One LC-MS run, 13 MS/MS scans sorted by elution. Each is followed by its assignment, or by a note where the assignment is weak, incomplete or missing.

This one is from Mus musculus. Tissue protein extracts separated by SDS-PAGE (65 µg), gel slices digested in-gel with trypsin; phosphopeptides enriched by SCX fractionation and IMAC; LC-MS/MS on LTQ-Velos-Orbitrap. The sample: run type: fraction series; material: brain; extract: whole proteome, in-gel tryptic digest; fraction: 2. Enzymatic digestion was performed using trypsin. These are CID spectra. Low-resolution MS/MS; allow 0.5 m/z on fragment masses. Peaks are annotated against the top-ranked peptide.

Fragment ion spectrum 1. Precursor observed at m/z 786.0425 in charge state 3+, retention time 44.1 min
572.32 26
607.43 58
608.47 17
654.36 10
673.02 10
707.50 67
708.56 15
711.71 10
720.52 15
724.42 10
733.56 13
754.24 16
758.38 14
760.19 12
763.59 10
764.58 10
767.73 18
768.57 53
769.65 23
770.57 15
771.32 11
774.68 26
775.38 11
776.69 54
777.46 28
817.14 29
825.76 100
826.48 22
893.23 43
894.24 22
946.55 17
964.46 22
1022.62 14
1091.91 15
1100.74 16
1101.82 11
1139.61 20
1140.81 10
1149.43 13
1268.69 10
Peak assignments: 825.76: b15++, 707.50: y7, 893.23: y16++, 572.32: b6, 1100.74: y21++ or b10, 708.56: y7 M+1, 1091.91: b21++ or y21-H2O++, 1022.62: y10 or y19++, 711.71: b13++
Peptide candidates:
- RGVSGDREENSFSLN(+0.98)SSISSAR | tentative
- RGVSGDREEN(+0.98)SFSLNSSISSAR | speculative
Neutral mass: 2355.106 Da

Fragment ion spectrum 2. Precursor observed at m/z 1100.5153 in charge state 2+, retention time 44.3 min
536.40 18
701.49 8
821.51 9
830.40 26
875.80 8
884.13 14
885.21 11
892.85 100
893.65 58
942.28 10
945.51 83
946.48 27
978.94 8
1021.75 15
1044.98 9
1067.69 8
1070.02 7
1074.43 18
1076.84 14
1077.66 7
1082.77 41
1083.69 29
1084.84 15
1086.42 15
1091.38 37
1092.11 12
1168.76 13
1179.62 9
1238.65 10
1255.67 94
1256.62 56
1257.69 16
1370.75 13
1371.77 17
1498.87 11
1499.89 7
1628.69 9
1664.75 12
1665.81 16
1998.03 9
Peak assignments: 892.85: y16++, 1255.67: y12, 945.51: b9, 1256.62: y12 M+1, 1091.38: prec-H2O++, 946.48: b9 M+1, 830.40: b8, 1021.75: y10, 884.13: y16-H2O++, 1168.76: y11, 1370.75: y13, 1238.65: y12-NH3 or a12, 1628.69: y15, 821.51: y8, 1998.03: a20, 1179.62: b11, 978.94: y18++, 701.49: b7
Peptide candidates:
- GVSGDREEN(+0.98)SFSLNSSISSAR | good
Modified residues: deamidation on N9; Precursor error: +5.5 ppm; Backbone bonds with an ion: 9 of 20; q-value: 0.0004; Source protein: Microtubule-associated protein 2 (Map2, P20357); Neutral mass: 2199.016 Da

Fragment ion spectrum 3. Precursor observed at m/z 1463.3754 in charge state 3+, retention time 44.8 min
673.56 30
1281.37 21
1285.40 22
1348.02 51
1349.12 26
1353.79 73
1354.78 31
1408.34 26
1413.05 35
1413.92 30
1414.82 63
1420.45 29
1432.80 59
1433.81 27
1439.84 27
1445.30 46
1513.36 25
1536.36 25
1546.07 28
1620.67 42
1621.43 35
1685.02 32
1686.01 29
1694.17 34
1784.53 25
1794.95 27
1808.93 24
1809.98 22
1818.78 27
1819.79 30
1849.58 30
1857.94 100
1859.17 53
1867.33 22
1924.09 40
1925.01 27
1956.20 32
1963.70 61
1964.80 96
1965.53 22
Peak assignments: 1353.79: y36+++, 1414.82: b13-H2O, 1963.70: b35++, 1432.80: b13, 1348.02: b24++, 1620.67: y29++, 1413.05: b25++, 1685.02: y30++, 673.56: y6, 1819.79: b16 M+1, 1818.78: b16, 1433.81: b13 M+1, 1784.53: b32-H2O++, 1867.33: y33++
Peptide candidates:
- VTKPDLVHQEAVDKEESYESSGEHESLTMESLKPDEGKK via the M+2 peak | tentative
- VTKPDLVHQ(+0.98)EAVDKEESYESSGEHESLTMESLKPDEGKK via the M+1 peak | tentative
Source protein: Microtubule-associated protein 2 (Map2, P20357); Neutral mass: 4387.104 Da (M+2 peak)

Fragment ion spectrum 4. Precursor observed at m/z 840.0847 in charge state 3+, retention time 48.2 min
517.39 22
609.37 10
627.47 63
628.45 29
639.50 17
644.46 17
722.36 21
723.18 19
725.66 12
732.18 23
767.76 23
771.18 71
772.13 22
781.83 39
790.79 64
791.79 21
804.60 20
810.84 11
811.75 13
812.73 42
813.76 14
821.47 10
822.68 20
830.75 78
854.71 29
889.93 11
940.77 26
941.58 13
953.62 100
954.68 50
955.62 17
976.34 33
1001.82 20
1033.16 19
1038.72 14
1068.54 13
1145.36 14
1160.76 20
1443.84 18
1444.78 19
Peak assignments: 812.73: y8, 976.34: y20++, 854.71: y17++, 940.77: y19++, 767.76: y15++, 732.18: y14++, 517.39: y5, 722.36: b8-H2O, 1160.76: y24++, 1001.82: b21++, 639.50: b7, 813.76: y8 M+1, 889.93: y18++, 810.84: y16++
Peptide candidates:
- VVNAAIATASSAPGESEEPVVPSASR with a sodium ion in place of a proton (+21.982 Da); the site is not settled | tentative
Neutral mass: 2517.232 Da

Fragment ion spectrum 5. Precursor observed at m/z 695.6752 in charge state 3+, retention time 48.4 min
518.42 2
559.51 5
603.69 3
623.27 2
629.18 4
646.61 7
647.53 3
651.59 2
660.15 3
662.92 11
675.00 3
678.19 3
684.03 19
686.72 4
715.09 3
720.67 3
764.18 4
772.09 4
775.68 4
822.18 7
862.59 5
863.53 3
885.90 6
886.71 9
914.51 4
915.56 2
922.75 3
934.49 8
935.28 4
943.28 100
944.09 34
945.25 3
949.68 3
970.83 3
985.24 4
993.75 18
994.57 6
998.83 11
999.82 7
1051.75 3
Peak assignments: 943.28: y18++, 993.75: y19++, 646.61: y6, 822.18: y15++, 559.51: y5, 862.59: y8, 775.68: y7, 647.53: y6 M+1, 863.53: y8 M+1, 715.09: y13++, 949.68: y9
Peptide candidates:
- VTGGQTIQVETSSESPFPAK + a sodium ion in place of a proton (+21.982 Da) (site open) | good
Source protein: Microtubule-associated protein 2 (Map2, P20357); Neutral mass: 2084.004 Da

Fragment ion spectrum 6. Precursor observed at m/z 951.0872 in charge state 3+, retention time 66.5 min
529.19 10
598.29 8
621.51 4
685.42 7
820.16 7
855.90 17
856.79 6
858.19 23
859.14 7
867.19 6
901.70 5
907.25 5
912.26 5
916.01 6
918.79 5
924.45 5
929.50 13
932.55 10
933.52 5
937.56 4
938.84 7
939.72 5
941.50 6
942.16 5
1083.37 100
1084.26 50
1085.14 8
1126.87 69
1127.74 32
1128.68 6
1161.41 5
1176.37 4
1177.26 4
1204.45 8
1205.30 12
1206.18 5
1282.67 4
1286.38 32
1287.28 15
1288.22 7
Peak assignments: 1083.37: y19++, 1126.87: y20++, 1286.38: y23++, 858.19: y23+++, 855.90: y15++, 1205.30: y22++, 529.19: y4, 598.29: b5, 685.42: b6, 942.16: y17++
Peptide candidates:
- MM(+15.99)YGVSPWGDAPIDFEN(+0.98)SAHVPC(+57.02)PR via the M+1 peak | tentative
- M(+15.99)MYGVSPWGDAPIDFENSAHVPC(+57.02)PR via the M+2 peak | speculative
- MM(+15.99)YGVSPWGDAPIDFENSAHVPC(+57.02)PR via the M+2 peak | speculative
Source protein: Acetyl-CoA carboxylase 1 (Acaca, Q5SWU9); Neutral mass: 2850.240 Da (M+1 peak)

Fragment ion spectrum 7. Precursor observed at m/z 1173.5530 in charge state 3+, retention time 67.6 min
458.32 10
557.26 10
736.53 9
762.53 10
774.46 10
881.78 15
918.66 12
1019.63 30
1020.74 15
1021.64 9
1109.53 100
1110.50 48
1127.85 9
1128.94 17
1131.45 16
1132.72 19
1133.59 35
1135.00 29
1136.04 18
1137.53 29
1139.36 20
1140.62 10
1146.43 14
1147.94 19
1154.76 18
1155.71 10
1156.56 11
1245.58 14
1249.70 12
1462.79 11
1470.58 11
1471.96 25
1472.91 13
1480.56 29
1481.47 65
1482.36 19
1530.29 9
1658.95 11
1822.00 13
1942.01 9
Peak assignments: 1019.63: y9, 1480.56: y27++, 1471.96: y27-H2O++, 1132.72: y10, 1020.74: y9 M+1, 881.78: y16++, 1245.58: y11, 918.66: y8, 1249.70: b22++, 458.32: b3, 762.53: y6, 1140.62: b9, 557.26: b4, 1530.29: y28++, 1127.85: b20-H2O++
Peptide candidates:
- M(+15.99)YFVPPPYELSESQASEN(+0.98)GQLITGVQQTTER via the M+2 peak | fair
Neutral mass: 3517.637 Da (M+2 peak)

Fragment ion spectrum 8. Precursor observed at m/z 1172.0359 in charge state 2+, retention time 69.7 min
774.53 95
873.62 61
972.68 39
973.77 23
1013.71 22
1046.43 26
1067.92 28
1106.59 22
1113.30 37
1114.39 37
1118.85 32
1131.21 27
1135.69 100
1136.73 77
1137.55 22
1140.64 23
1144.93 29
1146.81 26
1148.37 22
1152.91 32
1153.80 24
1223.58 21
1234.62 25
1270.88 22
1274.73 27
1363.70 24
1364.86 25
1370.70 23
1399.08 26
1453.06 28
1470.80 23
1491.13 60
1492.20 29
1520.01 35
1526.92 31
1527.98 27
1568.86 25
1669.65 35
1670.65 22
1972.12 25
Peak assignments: 1135.69: y10, 774.53: y7, 1136.73: y10 M+1, 873.62: y8, 972.68: y9, 1526.92: y13, 1527.98: y13 M+1, 1364.86: y12 M+1, 1363.70: y12, 1470.80: b12, 973.77: y9 M+1
Peptide candidates:
- SLDWN(+0.98)AEYEVYVVAENQQGK | tentative
- SLDWNAEYEVYVVAENQQGK via the M+1 peak | tentative
Source protein: Neural cell adhesion molecule 1 (Ncam1, P13595); Neutral mass: 2342.057 Da

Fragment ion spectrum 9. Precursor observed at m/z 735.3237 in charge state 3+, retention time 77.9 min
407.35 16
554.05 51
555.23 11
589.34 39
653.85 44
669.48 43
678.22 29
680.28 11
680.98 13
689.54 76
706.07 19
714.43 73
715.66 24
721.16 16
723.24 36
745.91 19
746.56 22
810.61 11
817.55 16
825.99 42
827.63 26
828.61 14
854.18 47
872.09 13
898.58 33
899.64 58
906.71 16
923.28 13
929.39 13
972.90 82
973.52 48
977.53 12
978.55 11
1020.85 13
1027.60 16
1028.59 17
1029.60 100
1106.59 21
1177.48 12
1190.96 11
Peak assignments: 972.90: b17++, 689.54: b13++, 714.43: y5, 899.64: b16++, 554.05: b10++, 653.85: b12++, 825.99: b15++, 589.34: b11++, 898.58: y7, 827.63: y6, 1106.59: b10, 745.91: b14++, 407.35: y3, 1027.60: y8, 828.61: y6 M+1, 1177.48: b11, 977.53: b9
Peptide candidates:
- M(+15.99)TPGC(+71.04)EAEAEAEALC(+57.02)FFIK | fair
Neutral mass: 2202.949 Da

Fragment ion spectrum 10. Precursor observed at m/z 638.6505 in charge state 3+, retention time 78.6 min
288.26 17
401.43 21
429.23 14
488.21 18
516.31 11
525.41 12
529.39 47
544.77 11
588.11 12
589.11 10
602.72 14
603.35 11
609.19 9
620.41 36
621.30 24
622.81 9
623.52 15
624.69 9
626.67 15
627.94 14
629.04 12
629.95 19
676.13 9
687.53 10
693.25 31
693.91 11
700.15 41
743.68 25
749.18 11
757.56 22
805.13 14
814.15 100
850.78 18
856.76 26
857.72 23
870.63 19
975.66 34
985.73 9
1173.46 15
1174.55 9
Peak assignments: 814.15: b16++, 529.39: y4, 700.15: y12++, 693.25: b14++, 743.68: y13++, 757.56: b15++, 401.43: y3, 870.63: b17++, 488.21: a6, 288.26: y2, 1173.46: b12, 627.94: b13-H2O++, 805.13: b16-H2O++, 429.23: b5, 516.31: b6, 1174.55: b12 M+1, 985.73: y8
Peptide candidates:
- AGN(+0.98)GQSPC(+57.02)GVEDVLQLLR | fair
- AGNGQ(+0.98)SPC(+57.02)GVEDVLQLLR | speculative
Source protein: E3 ubiquitin-protein ligase HECTD1 (Hectd1, Q69ZR2); Neutral mass: 1912.930 Da

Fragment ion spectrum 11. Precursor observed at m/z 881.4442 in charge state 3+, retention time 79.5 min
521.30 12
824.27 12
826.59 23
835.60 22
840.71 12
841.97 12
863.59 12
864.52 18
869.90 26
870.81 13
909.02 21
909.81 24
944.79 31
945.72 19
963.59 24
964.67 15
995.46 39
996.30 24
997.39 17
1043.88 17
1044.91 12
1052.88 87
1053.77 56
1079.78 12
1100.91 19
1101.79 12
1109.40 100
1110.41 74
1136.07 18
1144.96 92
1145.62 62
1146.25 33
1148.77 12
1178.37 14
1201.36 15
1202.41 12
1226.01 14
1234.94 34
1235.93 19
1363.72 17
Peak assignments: nothing assigned
Peptide candidates: unassigned
Neutral mass: 2641.311 Da

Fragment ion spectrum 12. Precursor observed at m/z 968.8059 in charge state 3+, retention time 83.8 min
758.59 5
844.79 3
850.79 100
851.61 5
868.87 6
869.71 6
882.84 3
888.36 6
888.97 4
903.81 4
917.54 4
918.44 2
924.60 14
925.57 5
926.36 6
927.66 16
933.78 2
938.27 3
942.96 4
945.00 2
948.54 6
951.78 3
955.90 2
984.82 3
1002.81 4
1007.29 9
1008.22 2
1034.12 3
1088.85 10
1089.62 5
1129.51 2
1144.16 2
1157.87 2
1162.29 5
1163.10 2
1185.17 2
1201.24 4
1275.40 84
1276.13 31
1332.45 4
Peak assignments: 850.79: y21+++, 1275.40: y21++, 1088.85: y18++, 1007.29: y17++, 868.87: y15++
Peptide candidates:
- ELIPEFYYLPEM(+15.99)FVNSN(+0.98)GYHLGVR | tentative
- ELIPEFYYLPEM(+15.99)FVN(+0.98)SNGYHLGVR | speculative
Neutral mass: 2903.396 Da

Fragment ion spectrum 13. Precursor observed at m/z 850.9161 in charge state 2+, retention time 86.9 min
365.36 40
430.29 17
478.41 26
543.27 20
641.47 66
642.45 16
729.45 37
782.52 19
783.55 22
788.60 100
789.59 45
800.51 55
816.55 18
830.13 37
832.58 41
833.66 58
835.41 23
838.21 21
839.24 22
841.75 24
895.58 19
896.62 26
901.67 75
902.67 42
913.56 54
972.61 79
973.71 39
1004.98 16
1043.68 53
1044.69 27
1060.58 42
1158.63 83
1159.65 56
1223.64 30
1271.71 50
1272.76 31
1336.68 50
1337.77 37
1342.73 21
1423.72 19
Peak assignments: 788.60: y6, 1158.63: y10, 972.61: y8, 901.67: y7, 641.47: y5, 1159.65: y10 M+1, 800.51: b8, 913.56: b9, 1043.68: y9, 1336.68: b12, 1271.71: y11, 789.59: y6 M+1, 1060.58: b10, 902.67: y7 M+1, 365.36: y3, 973.71: y8 M+1, 729.45: b7, 1337.77: b12 M+1, 1272.76: y11 M+1, 1223.64: b11, 1044.69: y9 M+1, 896.62: b9-NH3, 478.41: y4, 783.55: b8-NH3, 1342.73: y12, 543.27: b5, 1423.72: b13, 782.52: b8-H2O, 895.58: b9-H2O, 430.29: b4, 642.45: y5 M+1
Peptide candidates:
- N(+0.98)NEALDAALFYLSMK | fair
- NN(+0.98)EALDAALFYLSMK | speculative
Source protein: DmX-like protein 2 (Dmxl2, Q8BPN8); Neutral mass: 1699.818 Da